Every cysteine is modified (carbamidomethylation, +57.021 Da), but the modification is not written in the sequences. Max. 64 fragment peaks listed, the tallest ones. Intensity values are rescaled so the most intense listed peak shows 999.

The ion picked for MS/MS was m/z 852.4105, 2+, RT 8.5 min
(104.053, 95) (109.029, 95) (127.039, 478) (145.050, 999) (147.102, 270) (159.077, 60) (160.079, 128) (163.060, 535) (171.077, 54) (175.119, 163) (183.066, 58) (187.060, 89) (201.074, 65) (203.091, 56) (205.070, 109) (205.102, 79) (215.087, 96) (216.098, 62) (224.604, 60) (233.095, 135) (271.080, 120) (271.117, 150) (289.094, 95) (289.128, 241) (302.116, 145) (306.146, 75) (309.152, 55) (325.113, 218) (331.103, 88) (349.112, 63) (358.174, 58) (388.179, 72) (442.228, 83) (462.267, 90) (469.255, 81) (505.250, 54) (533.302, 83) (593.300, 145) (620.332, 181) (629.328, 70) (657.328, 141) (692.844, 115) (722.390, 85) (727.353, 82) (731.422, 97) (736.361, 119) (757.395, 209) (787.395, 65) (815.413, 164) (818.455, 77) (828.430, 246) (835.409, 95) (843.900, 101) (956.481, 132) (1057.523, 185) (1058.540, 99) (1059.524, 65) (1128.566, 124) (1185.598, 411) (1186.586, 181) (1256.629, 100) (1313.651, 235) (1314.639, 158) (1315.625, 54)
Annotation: M immonium = 104.053, y1+ = 175.119, a2+ = 205.102, b2-H2O+ = 215.087, SAG internal = 216.098, b2+ = 233.095, b3-H2O+ = 302.116, y4+ = 462.267, y5+ = 533.302, y12++ = 593.300, y6+ = 620.332, y14++ = 657.328, y15++ = 692.844, y16-H2O++ = 727.353, y16++ = 736.361, y7+ = 757.395, y8+ = 828.430, parent-NH3++ = 843.900, y9+ = 956.481, y10+ = 1057.523, y11+ = 1128.566, y12+ = 1185.598, y13+ = 1256.629, y14+ = 1313.651
Call: MTSAGAGATQAHSASVTR
Confidence: very strong
Formula: C67H114N24O26S | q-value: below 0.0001 | From protein: EF-hand domain-containing protein (CHLRE_07g313850v5, A0A2K3DIJ7) | Protein's organism: Chlamydomonas reinhardtii | Measured neutral mass: 1702.806 Da | Order not fixed by the main ion series: M1-T2, S15-T17

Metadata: The sample was obtained from Chlamydomonas reinhardtii. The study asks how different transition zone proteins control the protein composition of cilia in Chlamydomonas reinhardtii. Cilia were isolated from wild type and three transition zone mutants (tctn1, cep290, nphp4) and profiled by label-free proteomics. Experimental condition: strain: 21gr (CC-1690, mt+); genotype: wild type; material: cilia. Peptides were generated by digestion with trypsin. Acquisition details: instrument Q Exactive HF, fragmentation HCD.